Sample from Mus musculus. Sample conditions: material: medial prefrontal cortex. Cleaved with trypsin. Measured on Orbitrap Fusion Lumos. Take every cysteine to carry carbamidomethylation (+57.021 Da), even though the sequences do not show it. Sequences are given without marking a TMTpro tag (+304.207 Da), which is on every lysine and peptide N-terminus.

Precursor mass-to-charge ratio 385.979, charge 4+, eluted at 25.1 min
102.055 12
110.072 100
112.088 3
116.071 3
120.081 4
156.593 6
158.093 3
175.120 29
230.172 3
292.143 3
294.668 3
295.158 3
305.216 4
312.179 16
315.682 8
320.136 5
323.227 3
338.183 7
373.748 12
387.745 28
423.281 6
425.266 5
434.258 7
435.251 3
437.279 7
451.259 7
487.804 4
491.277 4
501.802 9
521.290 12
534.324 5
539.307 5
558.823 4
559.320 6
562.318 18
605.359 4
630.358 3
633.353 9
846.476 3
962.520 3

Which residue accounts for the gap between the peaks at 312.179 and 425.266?
With a residue mass of 113.084, leucine or isoleucine (L/I) matches the gap of 113.087.

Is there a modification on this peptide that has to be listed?
No reportable modification.

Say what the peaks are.
102.055 is immonium E; 110.072 is immonium H; 112.088 is immonium R-NH3; 156.593 is y2++; 158.093 is y1-NH3+; 175.120 is y1+; 305.216 is cleaved tag; 312.179 is y2+; 323.227 is b3++; 387.745 is b4++; 425.266 is y3+; 437.279 is b5++; 501.802 is b6++; 539.307 is y4+; 558.823 is b7++

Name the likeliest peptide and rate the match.
LRAEVENLHR, 0.99

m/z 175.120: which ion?
mz=175.120; ion=y1+; description=the last residue (R), charge 1+

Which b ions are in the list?
b3, b4, b5, b6 and b7.